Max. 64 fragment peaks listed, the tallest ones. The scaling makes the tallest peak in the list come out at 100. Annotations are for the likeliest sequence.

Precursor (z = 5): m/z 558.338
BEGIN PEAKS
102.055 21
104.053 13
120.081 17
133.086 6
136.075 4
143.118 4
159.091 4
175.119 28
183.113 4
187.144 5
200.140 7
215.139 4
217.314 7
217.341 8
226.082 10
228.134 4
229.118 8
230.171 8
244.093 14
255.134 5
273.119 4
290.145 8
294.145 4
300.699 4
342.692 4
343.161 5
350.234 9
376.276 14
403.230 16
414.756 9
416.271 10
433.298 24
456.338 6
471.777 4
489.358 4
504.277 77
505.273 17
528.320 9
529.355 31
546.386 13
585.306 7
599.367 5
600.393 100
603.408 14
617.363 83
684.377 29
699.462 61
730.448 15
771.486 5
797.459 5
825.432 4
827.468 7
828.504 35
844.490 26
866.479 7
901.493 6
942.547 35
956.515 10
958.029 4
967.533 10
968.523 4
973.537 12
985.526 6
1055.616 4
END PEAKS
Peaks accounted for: 102.055 (immonium E), 120.081 (immonium F), 230.171 (whole tag), 376.276 (y1+), 416.271 (y2-NH3+), 433.298 (y2+), 456.338 (b2+), 529.355 (y3-NH3+), 546.386 (y3+), 603.408 (b3+), 901.493 (b12++), 958.029 (b13++)
Best match: (tmt)-IIFPAAEDK(tmt)DQDLITIIGK(tmt)
Confidence: good, 90%
Alternative assignments: none in contention
PTMs: a TMT 6/10/11-plex tag on the N-terminus, a TMT 6/10/11-plex tag on K9 and a TMT 6/10/11-plex tag on K19
Chemical formula: C120[13C]12H218N25[15N]3O36
Explained intensity: 18%
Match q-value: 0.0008
From protein: Vigilin (Hdlbp, Q9Z1A6)
Position in protein: 761-779
Residues the ladder does not order: I1-I2, P4-D12, I14-I16

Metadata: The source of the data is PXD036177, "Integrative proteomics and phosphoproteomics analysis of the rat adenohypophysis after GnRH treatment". In terms of species, the sample is from Rattus norvegicus. Digestion was done with trypsin. Mass spectrometer Q Exactive HF, fragmentation HCD.